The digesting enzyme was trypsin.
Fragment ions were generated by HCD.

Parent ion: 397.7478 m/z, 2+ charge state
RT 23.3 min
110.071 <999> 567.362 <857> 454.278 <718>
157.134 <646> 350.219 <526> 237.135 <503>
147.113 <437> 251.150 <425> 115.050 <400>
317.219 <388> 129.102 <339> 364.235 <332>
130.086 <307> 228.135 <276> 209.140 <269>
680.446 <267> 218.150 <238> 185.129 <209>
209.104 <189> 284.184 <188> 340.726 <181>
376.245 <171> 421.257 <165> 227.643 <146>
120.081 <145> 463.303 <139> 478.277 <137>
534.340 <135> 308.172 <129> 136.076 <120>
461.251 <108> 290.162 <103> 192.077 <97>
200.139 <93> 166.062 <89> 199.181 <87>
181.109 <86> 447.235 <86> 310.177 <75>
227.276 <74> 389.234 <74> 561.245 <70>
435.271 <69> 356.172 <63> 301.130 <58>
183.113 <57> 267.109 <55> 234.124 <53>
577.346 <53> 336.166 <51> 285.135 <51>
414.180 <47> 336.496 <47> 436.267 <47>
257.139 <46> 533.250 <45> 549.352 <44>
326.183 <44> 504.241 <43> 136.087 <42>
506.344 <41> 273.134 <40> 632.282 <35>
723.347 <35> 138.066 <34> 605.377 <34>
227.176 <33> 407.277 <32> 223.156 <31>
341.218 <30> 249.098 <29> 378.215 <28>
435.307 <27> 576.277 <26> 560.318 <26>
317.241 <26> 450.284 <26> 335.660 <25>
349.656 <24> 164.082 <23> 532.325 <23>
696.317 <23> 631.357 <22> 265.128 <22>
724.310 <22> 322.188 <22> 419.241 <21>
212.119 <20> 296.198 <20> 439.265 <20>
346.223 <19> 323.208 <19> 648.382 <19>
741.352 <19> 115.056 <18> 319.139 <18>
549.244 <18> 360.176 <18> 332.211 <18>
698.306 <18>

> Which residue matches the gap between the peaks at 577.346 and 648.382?
Gap 71.036: alanine (A), residue mass 71.037.

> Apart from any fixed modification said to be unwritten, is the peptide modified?
Yes: carbamylation on the N-terminus.

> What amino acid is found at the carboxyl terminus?
K, lysine.

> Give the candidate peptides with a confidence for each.
(+43.01)-ALLHVAK, 85%

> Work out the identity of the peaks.
147.113 y1 | 218.150 y2 | 317.219 y3 | 454.278 y4 | 227.643 y4++ | 567.362 y5 | 284.184 y5++ | 680.446 y6 | 340.726 y6++ | 115.050 b1 | 228.135 b2 | 341.218 b3 | 478.277 b4 | 577.346 b5 | 648.382 b6 | 129.102 y1-H2O | 130.086 y1-NH3 | 436.267 y4-H2O | 332.211 y6-NH3++ | 323.208 b3-H2O | 200.139 a2 | 450.284 a4 | 549.352 a5 | 389.234 parent-NH3++ | 199.181 internal LL-CO | 209.140 internal HV-CO | 223.156 internal LH-CO | 227.176 internal LL | 237.135 internal HV | 251.150 internal LH | 308.172 internal HVA | 350.219 internal LHV | 364.235 internal LLH | 421.257 internal LHVA | 463.303 internal LLHV | 110.071 Imm-H

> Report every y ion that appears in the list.
y1, y2, y3, y4, y5 and y6.

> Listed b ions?
b1, b2, b3, b4, b5 and b6.

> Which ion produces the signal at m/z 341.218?
For m/z 341.218, the assignment is b3: the first 3 residues (ALL), charge 1+.

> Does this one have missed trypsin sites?
There are none.